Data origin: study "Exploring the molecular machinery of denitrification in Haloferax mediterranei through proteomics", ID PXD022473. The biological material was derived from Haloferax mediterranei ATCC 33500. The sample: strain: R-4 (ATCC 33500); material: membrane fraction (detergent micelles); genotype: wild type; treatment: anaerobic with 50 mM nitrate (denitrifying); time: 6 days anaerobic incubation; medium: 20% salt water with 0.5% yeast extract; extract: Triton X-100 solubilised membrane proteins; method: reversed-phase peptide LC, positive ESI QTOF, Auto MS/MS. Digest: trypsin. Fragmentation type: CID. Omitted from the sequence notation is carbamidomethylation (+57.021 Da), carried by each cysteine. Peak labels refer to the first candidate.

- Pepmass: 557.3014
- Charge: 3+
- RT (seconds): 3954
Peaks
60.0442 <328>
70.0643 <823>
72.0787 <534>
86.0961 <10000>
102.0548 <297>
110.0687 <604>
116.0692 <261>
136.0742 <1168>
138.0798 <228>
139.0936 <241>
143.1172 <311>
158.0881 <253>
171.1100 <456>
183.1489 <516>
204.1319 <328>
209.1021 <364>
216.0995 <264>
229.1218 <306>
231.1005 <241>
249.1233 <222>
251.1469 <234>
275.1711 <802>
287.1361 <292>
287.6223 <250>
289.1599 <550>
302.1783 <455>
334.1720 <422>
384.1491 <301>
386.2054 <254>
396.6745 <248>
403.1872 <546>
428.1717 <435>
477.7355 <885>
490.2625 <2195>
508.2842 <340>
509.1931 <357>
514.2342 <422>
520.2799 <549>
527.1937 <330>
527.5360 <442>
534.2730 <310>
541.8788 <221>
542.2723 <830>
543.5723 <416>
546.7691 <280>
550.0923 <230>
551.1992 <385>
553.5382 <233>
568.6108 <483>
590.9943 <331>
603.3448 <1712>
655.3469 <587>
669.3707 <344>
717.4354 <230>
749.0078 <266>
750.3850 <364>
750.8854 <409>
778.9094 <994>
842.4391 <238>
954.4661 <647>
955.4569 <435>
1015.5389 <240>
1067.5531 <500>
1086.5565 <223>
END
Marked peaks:
- 204.13: y2
- 275.17: y3
- 490.26: y5
- 603.34: y6
- 302.18: y6^2+
- 1015.54: y10
- 508.28: y10^2+
- 750.39: y14^2+
- 778.91: y15^2+
- 171.11: b2
- 334.17: b3
- 655.35: b6
- 954.47: b9
- 477.74: b9^2+
- 1067.55: b10
- 534.27: b10^2+
- 386.21: y4-NH3
- 143.12: a2
- 209.10: int. HA
- 216.10: int. SQ
- 287.14: int. SQA
- 60.04: imm(S)
- 70.06: imm(P)
- 86.10: imm(L/I)
- 110.07: imm(H)
- 136.07: imm(Y)
- 750.89: y14^2+ isotope
Candidates, best first:
* LGYLHAPSDLISQAGK 99%
PTMs: none; Molecular formula: C75H120N20O23; Theoretical neutral mass: 1668.8835 Da; Precursor mass error: -0.7 ppm; Explained intensity: 67%; Bond coverage: 9 of 15; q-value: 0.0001; Protein's organism: Haloferax mediterranei; Residues whose order the peaks leave open: L4-A6, P7-D9, S12-Q13, G15-K16